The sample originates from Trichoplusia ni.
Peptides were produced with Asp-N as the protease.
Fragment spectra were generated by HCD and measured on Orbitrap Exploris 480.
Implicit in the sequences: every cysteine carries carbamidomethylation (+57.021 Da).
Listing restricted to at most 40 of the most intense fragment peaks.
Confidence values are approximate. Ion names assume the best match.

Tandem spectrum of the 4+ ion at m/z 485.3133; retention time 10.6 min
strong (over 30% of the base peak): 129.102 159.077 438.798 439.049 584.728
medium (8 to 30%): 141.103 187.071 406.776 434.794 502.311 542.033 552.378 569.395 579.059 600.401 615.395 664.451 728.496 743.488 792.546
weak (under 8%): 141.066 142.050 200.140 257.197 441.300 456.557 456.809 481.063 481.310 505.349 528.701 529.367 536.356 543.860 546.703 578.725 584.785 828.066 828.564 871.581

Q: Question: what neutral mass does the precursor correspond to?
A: The m/z less the proton mass (1.00728), all multiplied by 4, is 1937.224 Da.

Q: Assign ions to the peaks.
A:
y15^3+	584.728
a2	159.077
y15^4+	438.798
y15^4+ isotope	439.049
y1-H2O	129.102
y14^3+	552.378
y12^2+	728.496
b2	187.071
y10^2+	600.401
y6	743.488
y5	615.395
y13^2+	792.546
y11^2+	664.451
y4	502.311
y9^2+	543.860
y13^3+	528.701
y14^2+ isotope	828.564
y16^4+ isotope	456.809
parent-NH3^4+ isotope	481.310
y16^4+	456.557
y14^2+	828.066
internal AK	200.140
internal KK	257.197
parent-NH3^4+	481.063
y7	871.581

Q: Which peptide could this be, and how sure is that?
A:
- DAPAKKKLSKKKLARQK - almost certain